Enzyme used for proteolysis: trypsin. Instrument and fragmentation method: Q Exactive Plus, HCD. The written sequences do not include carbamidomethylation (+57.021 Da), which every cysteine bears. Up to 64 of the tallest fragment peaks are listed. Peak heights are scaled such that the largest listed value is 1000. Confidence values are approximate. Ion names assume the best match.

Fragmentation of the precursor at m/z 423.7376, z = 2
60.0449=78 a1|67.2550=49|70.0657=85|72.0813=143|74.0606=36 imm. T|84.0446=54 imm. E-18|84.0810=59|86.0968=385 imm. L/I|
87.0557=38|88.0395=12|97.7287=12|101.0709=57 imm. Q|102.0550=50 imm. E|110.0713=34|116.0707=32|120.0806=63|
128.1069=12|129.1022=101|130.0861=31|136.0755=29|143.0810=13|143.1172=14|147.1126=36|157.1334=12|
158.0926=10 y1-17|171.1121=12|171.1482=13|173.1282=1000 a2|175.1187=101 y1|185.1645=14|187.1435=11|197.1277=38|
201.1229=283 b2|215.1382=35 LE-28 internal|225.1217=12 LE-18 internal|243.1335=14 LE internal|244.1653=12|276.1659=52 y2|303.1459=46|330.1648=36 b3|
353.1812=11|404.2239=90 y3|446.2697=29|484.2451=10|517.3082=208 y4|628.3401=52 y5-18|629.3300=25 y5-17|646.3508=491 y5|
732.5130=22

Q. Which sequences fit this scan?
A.
  SLELQTR (very strong, 99%)

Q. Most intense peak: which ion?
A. You are looking at a2 at m/z 173.1282, which corresponds to the first 2 residues (SL), charge 1+, minus CO.

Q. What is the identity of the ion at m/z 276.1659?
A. m/z 276.1659: y2, the last 2 residues (TR), charge 1+.

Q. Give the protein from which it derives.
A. FYVE, RhoGEF and PH domain-containing protein 3 (FGD3, Q5JSP0), residues 446 to 452.

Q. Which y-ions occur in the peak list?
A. y1, y2, y3, y4 and y5.